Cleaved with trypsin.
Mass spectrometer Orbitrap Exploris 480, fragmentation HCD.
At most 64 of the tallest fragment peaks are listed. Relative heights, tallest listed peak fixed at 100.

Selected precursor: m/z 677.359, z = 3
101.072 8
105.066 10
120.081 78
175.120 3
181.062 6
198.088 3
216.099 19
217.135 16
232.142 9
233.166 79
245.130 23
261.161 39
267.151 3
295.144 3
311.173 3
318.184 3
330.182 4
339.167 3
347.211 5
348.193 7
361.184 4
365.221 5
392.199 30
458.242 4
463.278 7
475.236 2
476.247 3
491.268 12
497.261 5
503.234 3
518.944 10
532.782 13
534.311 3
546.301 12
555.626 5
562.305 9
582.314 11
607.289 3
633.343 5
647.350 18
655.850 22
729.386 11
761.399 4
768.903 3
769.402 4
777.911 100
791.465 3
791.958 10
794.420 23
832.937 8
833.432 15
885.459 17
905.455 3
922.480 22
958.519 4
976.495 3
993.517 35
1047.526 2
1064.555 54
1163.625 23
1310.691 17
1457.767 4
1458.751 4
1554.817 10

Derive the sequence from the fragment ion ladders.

The neutral mass of the precursor (m/z 677.359, 3+) is 2029.055 Da.

The y ions, taken from the C-terminus, build up from water plus a proton (19.018):
y1 175.120: +156.102 = R
y2 232.142: +57.022 = G
y3 361.184: +129.042 = E
y5 546.301: +185.117 = possibly G + K (order not shown)
y6 647.350: +101.049 = T
y7 794.420: +147.070 = F
y8 922.480: +128.060 = Q
y9 993.517: +71.037 = A
y10 1064.555: +71.038 = A
y11 1163.625: +99.070 = V
y12 1310.691: +147.066 = F
y13 1457.767: +147.076 = F
y14 1554.817: +97.050 = P
Delta mass, final y ion to intact peptide (MH+): 475.25 = a gap of unknown composition

Reading from the N-terminal end, the b series starts at a proton (1.007):
b2 261.161: +260.154 = possibly F + L/I (order not shown)
b3 348.193: +87.032 = S

From b 348.193, y 1554.817 and the neutral mass: 128.06 = Q

So far the sequence reads [gap 260.154]SQPFFVAAQFT[gap 185.117]EGR, with masses in place of the unread parts.

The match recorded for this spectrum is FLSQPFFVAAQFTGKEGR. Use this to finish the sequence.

Gap 260.154 -> FL (260.152)
Gap 185.117 -> GK (185.116)
The whole peptide comes to 2029.042 Da, against 2029.055 measured.

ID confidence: 99%
Annotation: 101.072 (immonium Q); 120.081 (immonium F); 175.120 (y1); 198.088 (int SQ-H2O); 216.099 (int SQ); 217.135 (int PF-CO); 232.142 (y2); 233.166 (a2); 245.130 (int PF); 261.161 (b2); 267.151 (int FF-CO); 295.144 (int FF); 318.184 (int FVA); 330.182 (b3-H2O); 348.193 (b3); 361.184 (y3); 392.199 (int PFF); 458.242 (b4-H2O); 491.268 (int PFFV); 497.261 (y9 2+); 532.782 (y10 2+); 546.301 (y5); 562.305 (int PFFVA); 582.314 (y11 2+); 633.343 (int PFFVAA); 647.350 (y6); 655.850 (y12 2+); 729.386 (y13 2+); 768.903 (y14-H2O 2+); 769.402 (y14-NH3 2+); 777.911 (y14 2+); 794.420 (y7); 832.937 (y15-H2O 2+); 833.432 (y15-NH3 2+); 885.459 (y16 2+); 905.455 (y8-NH3); 922.480 (y8); 976.495 (y9-NH3); 993.517 (y9); 1047.526 (y10-NH3); 1064.555 (y10); 1163.625 (y11); 1310.691 (y12); 1457.767 (y13); 1554.817 (y14)